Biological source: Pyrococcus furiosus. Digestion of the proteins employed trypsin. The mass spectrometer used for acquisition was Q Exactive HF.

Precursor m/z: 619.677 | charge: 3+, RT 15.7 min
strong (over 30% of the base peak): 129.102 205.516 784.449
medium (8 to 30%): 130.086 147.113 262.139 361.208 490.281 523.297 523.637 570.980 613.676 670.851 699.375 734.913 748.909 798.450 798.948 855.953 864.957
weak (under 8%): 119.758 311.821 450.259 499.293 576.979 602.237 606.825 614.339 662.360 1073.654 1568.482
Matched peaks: 129.10 -> y1-H2O+ | 130.09 -> y1-NH3+ | 147.11 -> y1+ | 262.14 -> y2+ | 361.21 -> y3+ | 450.26 -> b8++ | 499.29 -> y5-H2O+ | 606.83 -> b11++ | 613.68 -> precursor-H2O+++ | 662.36 -> b12-NH3++ | 699.38 -> b13++ | 748.91 -> b14++ | 798.45 -> b15++ | 798.95 -> b15++ 13C | 855.95 -> b16++
Top hit: RETSVAVRPSEKGVVDK, 90%
Monoisotopic mass: 1856.0116 Da | Matched intensity: 48% | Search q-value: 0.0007 | Organism: Pyrococcus furiosus | Observed mass: 1856.009 Da | Order not fixed by the main ion series: R1-R8, P9-E11, K12-G13